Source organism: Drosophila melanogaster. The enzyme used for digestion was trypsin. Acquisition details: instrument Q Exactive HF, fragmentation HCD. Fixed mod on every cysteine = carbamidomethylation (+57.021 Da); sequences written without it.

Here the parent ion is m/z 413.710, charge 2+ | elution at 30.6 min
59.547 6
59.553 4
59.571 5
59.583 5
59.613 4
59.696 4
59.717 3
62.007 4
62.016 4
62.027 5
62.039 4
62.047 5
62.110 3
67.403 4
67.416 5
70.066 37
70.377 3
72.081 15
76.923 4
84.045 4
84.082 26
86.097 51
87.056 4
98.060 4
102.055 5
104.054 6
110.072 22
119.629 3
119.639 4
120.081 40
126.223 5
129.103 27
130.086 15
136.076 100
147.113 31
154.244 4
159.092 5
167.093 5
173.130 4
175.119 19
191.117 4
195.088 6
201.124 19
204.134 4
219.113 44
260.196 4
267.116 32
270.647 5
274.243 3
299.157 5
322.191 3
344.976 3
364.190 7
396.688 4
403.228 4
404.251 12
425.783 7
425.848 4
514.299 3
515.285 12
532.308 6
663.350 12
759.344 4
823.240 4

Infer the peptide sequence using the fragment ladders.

Charge 2+ and m/z 413.710 put the neutral mass of the precursor at 825.405 Da.

y series, read from the C-terminus, beginning at water plus a proton (19.018):
y1 147.113: +128.095 = K
y2 260.196: +113.083 = L/I
y4 404.251: +144.055 = a gap that fits G + S (order open)
y5 532.308: +128.057 = Q
y6 663.350: +131.042 = M
From the final y ion to the full peptide (MH+): 163.06 = Y

That gives YMQ{144.055}LK; these steps do not settle the rest. I and L are not distinguished.

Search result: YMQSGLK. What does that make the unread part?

144.055: SG, 144.053 by calculation
Whole peptide: calculated 825.405 Da, measured 825.405.

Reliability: strong, 95%
Identified fragments:
  147.11 y1
  260.20 y2
  404.25 y4
  532.31 y5
  663.35 y6
  129.10 y1-H2O
  130.09 y1-NH3
  514.30 y5-H2O
  515.29 y5-NH3
  267.12 a2
  84.05 imm. Q-NH3
  84.08 imm. K-NH3
  86.10 imm. L/I
  104.05 imm. M
  136.08 imm. Y